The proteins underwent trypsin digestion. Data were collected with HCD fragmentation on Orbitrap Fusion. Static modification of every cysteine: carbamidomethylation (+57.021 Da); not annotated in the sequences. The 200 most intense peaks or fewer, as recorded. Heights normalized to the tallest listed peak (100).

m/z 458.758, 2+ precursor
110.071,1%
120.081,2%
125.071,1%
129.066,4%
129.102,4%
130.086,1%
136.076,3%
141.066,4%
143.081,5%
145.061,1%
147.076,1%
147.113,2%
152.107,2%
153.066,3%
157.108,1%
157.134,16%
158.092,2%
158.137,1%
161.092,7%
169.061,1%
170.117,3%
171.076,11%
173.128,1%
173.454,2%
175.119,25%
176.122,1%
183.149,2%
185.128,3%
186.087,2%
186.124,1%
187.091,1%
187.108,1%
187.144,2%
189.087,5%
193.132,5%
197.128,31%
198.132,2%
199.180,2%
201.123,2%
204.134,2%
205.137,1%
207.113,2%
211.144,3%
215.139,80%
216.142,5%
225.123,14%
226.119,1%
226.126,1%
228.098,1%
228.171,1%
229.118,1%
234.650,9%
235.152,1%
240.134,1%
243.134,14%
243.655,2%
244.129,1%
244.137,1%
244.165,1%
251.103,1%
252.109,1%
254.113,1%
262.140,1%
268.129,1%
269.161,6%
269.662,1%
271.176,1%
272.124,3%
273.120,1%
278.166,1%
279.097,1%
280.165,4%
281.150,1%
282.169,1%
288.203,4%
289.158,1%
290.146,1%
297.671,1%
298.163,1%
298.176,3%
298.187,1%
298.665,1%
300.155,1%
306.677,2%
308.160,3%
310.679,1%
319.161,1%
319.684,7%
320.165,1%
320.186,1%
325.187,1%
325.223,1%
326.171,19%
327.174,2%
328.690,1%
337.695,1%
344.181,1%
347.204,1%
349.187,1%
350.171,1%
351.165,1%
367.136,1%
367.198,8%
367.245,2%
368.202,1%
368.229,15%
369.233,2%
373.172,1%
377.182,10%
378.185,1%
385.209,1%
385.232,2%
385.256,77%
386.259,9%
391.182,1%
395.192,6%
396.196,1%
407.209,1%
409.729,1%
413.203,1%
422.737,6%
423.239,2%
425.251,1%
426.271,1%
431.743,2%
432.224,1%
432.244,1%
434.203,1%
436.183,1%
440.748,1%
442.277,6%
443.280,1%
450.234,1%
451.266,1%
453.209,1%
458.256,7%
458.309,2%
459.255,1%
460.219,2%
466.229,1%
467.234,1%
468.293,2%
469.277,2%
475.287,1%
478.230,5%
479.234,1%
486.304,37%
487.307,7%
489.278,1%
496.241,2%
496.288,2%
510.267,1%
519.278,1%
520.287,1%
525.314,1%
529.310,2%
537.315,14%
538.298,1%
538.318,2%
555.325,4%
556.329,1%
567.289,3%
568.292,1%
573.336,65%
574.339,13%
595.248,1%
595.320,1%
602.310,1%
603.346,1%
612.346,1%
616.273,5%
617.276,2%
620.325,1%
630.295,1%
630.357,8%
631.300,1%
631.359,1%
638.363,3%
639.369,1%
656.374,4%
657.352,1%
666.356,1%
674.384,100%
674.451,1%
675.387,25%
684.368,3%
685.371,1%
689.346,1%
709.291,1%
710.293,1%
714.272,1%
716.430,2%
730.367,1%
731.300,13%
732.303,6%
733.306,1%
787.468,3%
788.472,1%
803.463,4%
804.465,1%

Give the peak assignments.
175.119 y1
288.203 y2
385.256 y3
486.304 y4
243.655 y4(2+)
573.336 y5
674.384 y6
337.695 y6(2+)
787.468 y7
243.134 b2
344.181 b3
157.108 y1-18
158.092 y1-17
271.176 y2-17
367.245 y3-18
368.229 y3-17
468.293 y4-18
469.277 y4-17
234.650 y4-18(2+)
555.325 y5-18
278.166 y5-18(2+)
656.374 y6-18
657.352 y6-17
328.690 y6-18(2+)
385.232 y7-18(2+)
225.123 b2-18
326.171 b3-18
413.203 b4-18
215.139 a2
161.092 int. TS-28
171.076 int. TS-18
183.149 int. PL-28
189.087 int. TS
211.144 int. PL
176.122 y1 13C
216.142 a2 13C
226.126 b2-18 13C
235.152 y4-18(2+) 13C
244.137 b2 13C
327.174 b3-18 13C
369.233 y3-17 13C
386.259 y3 13C
487.307 y4 13C
556.329 y5-18 13C
574.339 y5 13C
675.387 y6 13C
788.472 y7 13C

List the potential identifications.
ELTSTPLR
Posterior probability: 99%

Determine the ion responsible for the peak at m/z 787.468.
The peak at m/z 787.468 comes from y7, that is, the last 7 residues (LTSTPLR), charge 1+.

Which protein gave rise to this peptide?
Lon protease (lon, A0AA86AM78, Sulfurospirillum multivorans), residues 105 to 112.

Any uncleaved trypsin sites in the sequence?
Count: 0.

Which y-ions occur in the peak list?
y1, y2, y3, y4, y5, y6 and y7.